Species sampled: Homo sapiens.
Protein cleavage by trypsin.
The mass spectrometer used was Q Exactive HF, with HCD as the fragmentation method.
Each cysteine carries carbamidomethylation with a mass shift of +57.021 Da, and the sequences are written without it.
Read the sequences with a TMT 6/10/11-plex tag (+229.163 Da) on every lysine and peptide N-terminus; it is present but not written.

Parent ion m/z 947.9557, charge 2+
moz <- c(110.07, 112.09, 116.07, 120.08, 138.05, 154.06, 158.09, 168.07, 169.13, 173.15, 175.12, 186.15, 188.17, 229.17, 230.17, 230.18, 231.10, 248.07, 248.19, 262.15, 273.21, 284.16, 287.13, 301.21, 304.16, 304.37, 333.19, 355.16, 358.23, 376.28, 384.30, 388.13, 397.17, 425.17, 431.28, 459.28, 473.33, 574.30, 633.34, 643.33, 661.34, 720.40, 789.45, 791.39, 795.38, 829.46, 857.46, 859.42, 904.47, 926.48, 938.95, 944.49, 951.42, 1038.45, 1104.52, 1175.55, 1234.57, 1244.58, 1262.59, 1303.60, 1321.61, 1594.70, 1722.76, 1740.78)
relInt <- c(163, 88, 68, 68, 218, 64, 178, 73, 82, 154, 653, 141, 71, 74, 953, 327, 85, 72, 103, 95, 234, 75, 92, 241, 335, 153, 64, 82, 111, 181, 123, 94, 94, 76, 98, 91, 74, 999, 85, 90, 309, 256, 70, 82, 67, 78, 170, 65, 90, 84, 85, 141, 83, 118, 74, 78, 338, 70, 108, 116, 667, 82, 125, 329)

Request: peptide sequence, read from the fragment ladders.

With m/z 947.9557 and charge 2+, the precursor has a neutral mass of 1893.897 Da.

The y-ion series, read from the C-terminus, with a start of 19.018 (water plus a proton):
y1 175.12: +156.10 = R
y2 304.16: +129.04 = E
y(n) 791.39: +487.23 = a gap that this step does not resolve
y(n) 951.42: +160.03 = C(+57.02)
y(n) 1038.45: +87.03 = S
y(n) 1234.57: +196.12 = a gap that fits P + V (order open)
y(n) 1321.61: +87.04 = S
y(n) 1594.70: +273.09 = a gap that this step does not resolve
Gap from the last y ion to MH+: 300.20 = A with the terminal +229.16

Stepping through the b ions from the N-terminus, beginning from a proton (1.007):
b1 301.21: +300.20 = A with the terminal +229.16
b2 358.23: +57.02 = G
b3 459.28: +101.05 = T
b4 574.30: +115.02 = D
b5 661.34: +87.04 = S
b7 857.46: +196.12 = a gap that fits P + V (order open)
b8 944.49: +87.03 = S
b9 1104.52: +160.03 = C(+57.02)
b10 1175.55: +71.03 = A
b11 1262.59: +87.04 = S

Joining the ladders at b 1262.59 and y 304.16: 329.16 = a gap that this step does not resolve

What the steps support is AGTDS(196.12 Da)SCAS(329.16 Da)ER; they leave the rest open.

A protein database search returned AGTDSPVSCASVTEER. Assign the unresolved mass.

196.12 Da is PV, whose residues add up to 196.121.
329.16 Da is VTE, whose residues add up to 329.159.
Whole peptide: calculated 1893.894 Da, measured 1893.897.

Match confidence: near certain, 99%
What each peak is: 175.12 is y1 | 304.16 is y2 | 791.39 is y7 | 951.42 is y8 | 1038.45 is y9 | 1234.57 is y11 | 1321.61 is y12 | 1594.70 is y15 | 301.21 is b1 | 358.23 is b2 | 459.28 is b3 | 574.30 is b4 | 661.34 is b5 | 857.46 is b7 | 944.49 is b8 | 1104.52 is b9 | 1175.55 is b10 | 1262.59 is b11 | 158.09 is y1-NH3 | 287.13 is y2-NH3 | 1303.60 is y12-H2O | 643.33 is b5-H2O | 926.48 is b8-H2O | 1244.58 is b11-H2O | 273.21 is a1 | 431.28 is a3 | 633.34 is a5 | 829.46 is a7 | 938.95 is precursor-H2O(2+) | 231.10 is int(TE) | 248.07 is int(SC) | 284.16 is int(SPV) | 112.09 is imm. R-NH3 | 230.17 is intact tag